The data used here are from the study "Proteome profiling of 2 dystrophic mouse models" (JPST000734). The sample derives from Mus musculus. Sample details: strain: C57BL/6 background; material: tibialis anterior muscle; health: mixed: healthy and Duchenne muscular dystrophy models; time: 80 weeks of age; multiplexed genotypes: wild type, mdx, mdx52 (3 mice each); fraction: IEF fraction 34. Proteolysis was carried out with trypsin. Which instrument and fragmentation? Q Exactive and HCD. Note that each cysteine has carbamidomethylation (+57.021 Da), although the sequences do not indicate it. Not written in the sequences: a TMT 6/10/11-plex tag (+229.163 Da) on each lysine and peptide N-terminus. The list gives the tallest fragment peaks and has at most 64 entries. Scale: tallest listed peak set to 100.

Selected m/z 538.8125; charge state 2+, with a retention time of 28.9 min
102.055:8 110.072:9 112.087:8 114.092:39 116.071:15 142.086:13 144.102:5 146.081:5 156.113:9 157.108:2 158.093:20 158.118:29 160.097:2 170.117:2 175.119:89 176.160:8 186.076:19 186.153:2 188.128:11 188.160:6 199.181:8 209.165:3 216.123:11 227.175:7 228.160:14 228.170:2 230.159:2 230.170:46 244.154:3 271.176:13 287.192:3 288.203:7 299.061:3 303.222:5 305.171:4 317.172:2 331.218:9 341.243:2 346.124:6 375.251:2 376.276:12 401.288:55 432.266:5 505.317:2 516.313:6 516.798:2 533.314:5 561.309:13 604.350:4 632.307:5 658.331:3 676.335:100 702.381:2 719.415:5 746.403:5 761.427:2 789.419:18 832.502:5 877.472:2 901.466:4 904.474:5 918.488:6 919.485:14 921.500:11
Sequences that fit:
1) TTEDIIR, probability 99%
Modifications: only the fixed ones
Formula: C43[13C]4H82N11[15N]O16
Theoretical neutral mass: 1075.6076 Da
Error: +2.6 ppm
Explained intensity: 59%
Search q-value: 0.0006
Organism: Mus musculus
Observed mass: 1075.610 Da
Stretches of unproven order: none
Annotation: 175.119 y1 +R; 288.203 y2 +I; 401.288 y3 +I; 516.313 y4 +D; 746.403 y6 +TE; 331.218 b1 +T; 432.266 b2 +T; 561.309 b3 +E; 676.335 b4 +D; 789.419 b5 +I; 157.108 y1-H2O; 158.093 y1-NH3; 271.176 y2-NH3; 658.331 b4-H2O; 303.222 a1; 533.314 a3; 761.427 a5; 199.181 internal II-CO; 227.175 internal II; 346.124 internal TED; 102.055 imm(E); 112.087 imm(R-NH3); 230.170 cleaved tag